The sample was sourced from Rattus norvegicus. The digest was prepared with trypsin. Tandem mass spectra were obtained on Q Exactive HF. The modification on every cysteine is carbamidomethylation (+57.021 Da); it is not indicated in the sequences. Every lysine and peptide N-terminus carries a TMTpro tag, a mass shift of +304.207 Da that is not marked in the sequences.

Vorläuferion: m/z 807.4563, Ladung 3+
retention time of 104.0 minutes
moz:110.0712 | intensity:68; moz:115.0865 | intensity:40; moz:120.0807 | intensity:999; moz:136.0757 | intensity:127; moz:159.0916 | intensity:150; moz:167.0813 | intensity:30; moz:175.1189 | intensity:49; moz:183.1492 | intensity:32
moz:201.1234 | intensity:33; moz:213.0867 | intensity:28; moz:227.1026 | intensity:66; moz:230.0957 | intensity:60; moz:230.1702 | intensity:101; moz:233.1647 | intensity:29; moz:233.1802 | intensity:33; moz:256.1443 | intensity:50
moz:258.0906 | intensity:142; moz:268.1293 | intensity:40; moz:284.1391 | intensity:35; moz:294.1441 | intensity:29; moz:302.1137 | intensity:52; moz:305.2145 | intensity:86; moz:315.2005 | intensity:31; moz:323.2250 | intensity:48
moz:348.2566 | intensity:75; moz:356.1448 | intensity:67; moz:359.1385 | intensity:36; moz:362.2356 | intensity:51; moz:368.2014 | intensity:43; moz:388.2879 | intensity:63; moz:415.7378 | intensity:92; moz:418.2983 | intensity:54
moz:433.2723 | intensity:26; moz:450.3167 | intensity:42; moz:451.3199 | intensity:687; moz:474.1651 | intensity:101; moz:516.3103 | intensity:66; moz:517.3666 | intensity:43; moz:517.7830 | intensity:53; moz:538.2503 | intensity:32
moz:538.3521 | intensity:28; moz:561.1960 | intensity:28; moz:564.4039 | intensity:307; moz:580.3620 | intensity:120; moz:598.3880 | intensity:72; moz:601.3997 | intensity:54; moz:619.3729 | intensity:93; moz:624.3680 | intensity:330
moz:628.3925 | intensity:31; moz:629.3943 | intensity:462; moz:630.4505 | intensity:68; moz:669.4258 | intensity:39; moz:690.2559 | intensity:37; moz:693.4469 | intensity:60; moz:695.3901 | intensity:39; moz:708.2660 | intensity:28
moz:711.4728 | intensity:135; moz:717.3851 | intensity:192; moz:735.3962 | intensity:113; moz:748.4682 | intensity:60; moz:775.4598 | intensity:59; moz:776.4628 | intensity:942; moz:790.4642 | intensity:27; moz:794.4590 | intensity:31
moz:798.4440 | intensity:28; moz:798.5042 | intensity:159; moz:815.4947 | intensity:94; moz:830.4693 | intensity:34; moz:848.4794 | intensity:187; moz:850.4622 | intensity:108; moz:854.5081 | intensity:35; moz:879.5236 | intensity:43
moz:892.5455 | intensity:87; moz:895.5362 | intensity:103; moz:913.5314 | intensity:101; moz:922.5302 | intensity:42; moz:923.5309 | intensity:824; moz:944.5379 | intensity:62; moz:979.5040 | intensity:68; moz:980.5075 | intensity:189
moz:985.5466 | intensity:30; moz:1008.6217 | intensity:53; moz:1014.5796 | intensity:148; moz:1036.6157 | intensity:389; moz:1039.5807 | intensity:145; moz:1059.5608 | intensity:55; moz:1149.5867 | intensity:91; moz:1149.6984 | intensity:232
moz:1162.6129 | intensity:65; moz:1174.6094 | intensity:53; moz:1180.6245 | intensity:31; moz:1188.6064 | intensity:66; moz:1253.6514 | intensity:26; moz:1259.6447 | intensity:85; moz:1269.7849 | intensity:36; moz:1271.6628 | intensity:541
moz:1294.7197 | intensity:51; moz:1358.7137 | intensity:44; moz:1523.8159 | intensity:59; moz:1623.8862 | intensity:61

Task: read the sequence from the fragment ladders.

The precursor m/z of 807.4563 at charge 3+ translates to a neutral mass of 2419.347 Da.

Start at 19.018 (water plus a proton) and follow the y series from the C-terminus:
y1 451.3199: +432.3021 = K(+304.21)
y2 564.4039: +113.0840 = L/I
y3 711.4728: +147.0689 = F
y4 798.5042: +87.0314 = S
y5 913.5314: +115.0272 = D
y6 1014.5796: +101.0482 = T
y7 1174.6094: +160.0298 = C(+57.02)
y8 1271.6628: +97.0534 = P
How far from the last y ion to MH+? 1148.69 = a gap, not read here

b series (read from the N-terminus; start 1.007, a proton):
b1 362.2356: +361.2283 = G with the terminal +304.21
b3 516.3103: +154.0747 = a mass that would fit G + P
b4 629.3943: +113.0840 = L/I
b5 776.4628: +147.0685 = F
b6 923.5309: +147.0681 = F
b7 1036.6157: +113.0848 = L/I
b8 1149.6984: +113.0827 = L/I

Putting the steps together: G<154.0747>LFFLLPCTDSFLK. This is not a full sequence. L = Leu or Ile.

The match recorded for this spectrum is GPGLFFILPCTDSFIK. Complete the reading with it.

154.0747 = PG (calculated 154.074)
Total: 2419.347 Da calculated, 2419.347 Da from the precursor.

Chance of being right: 0.99
Annotation: 120.0807: immonium F, 776.4628: b(5), 923.5309: b(6), 451.3199: y(1), 1271.6628: y(8), 629.3943: b(4), 1036.6157: b(7), 564.4039: y(2), 1149.6984: b(8), 798.5042: y(4), 1014.5796: y(6), 258.0906: internal-PC, 711.4728: y(3), 895.5362: a(6), 913.5314: y(5), 474.1651: internal-PCTD, 305.2145: tag ion, 516.3103: b(3), 230.0957: internal-PC-28, 748.4682: a(5), 601.3997: a(4), 1008.6217: a(7), 1174.6094: y(7), 362.2356: b(1), 359.1385: internal-PCT, 708.2660: internal-PCTDSF, 561.1960: internal-PCTDS, 1253.6514: y(8)-18